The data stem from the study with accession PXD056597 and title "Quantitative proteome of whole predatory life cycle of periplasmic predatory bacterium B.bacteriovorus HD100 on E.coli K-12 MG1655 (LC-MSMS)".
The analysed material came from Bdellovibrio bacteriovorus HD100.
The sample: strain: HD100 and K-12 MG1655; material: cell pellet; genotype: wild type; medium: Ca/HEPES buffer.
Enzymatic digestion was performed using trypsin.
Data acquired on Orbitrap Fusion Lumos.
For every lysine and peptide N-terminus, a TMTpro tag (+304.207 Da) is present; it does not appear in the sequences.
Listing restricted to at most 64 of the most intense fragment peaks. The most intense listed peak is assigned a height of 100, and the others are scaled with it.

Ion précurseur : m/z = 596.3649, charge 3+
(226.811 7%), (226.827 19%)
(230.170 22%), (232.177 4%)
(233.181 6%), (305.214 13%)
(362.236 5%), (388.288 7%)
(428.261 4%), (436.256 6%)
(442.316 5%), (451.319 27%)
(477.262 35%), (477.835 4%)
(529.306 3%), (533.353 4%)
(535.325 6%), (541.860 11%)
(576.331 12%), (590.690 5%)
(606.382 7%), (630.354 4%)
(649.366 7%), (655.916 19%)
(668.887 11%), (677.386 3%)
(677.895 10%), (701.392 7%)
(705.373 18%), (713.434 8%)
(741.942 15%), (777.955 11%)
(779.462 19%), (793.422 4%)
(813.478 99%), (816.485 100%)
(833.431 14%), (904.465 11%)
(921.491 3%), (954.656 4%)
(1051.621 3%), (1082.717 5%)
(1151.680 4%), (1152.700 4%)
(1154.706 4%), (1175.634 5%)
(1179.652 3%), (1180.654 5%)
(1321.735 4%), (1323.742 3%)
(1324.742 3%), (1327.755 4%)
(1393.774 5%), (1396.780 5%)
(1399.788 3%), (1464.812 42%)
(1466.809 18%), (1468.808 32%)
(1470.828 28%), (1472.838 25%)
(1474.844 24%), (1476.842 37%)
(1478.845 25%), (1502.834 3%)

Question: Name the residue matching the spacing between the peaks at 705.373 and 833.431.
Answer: The difference is 128.058, which corresponds to glutamine (Q), residue mass 128.059.

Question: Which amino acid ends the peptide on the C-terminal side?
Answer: That is lysine (K).

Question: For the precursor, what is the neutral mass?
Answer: Multiplying (m/z − 1.00728) by 3 gives a neutral mass of 1786.073 Da.

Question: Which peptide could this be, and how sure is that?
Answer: GDVEQAKK (confidence 0.99)

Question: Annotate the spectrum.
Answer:
451.319 y1 +K
442.316 y2^2+ +K
954.656 y3 +A
477.835 y3^2+
1082.717 y4 +Q
541.860 y4^2+
606.382 y5^2+ +E
655.916 y6^2+ +V
713.434 y7^2+ +D
362.236 b1 +G
477.262 b2 +D
576.331 b3 +V
705.373 b4 +E
833.431 b5 +Q
904.465 b6 +A
668.887 b7^2+ +K
533.353 y4-NH3^2+
590.690 prec-NH3^3+
305.214 cleaved tag